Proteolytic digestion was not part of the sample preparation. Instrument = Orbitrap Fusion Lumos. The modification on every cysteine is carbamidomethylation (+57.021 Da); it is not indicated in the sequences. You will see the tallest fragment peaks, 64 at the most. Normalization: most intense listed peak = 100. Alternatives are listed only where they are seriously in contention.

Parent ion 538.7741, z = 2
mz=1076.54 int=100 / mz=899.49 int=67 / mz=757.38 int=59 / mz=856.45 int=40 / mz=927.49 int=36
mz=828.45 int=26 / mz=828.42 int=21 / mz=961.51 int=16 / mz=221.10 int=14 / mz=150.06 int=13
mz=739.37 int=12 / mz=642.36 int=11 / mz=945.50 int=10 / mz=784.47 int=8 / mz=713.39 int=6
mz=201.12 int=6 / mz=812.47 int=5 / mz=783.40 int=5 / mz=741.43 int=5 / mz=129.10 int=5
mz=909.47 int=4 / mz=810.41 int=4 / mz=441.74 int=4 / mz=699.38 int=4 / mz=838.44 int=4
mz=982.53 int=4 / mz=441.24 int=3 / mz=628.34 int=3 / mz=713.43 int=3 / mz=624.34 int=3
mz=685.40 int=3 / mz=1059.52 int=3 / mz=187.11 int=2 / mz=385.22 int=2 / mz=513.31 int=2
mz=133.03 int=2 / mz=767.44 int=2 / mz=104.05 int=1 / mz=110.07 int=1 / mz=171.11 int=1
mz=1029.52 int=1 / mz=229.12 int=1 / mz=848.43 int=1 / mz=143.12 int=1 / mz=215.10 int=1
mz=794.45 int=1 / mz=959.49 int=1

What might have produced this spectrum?
DLRKEDVAM, 99%

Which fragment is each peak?
| m/z | ion |
|---|---|
| 104.05 | imm(M) |
| 143.12 | int. VA-CO |
| 150.06 | y1 |
| 171.11 | int. VA |
| 187.11 | int. DV-CO |
| 201.12 | a2 |
| 215.10 | int. DV |
| 221.10 | y2 |
| 229.12 | b2 |
| 385.22 | b3 |
| 513.31 | b4 |
| 624.34 | b5-H2O |
| 642.36 | b5 |
| 739.37 | b6-H2O |
| 757.38 | b6 |
| 828.45 | a7 |
| 838.44 | b7-H2O |
| 848.43 | y7 |
| 856.45 | b7 |
| 899.49 | a8 |
| 909.47 | b8-H2O |
| 927.49 | b8 |
| 961.51 | y8 |
| 1076.54 | prec |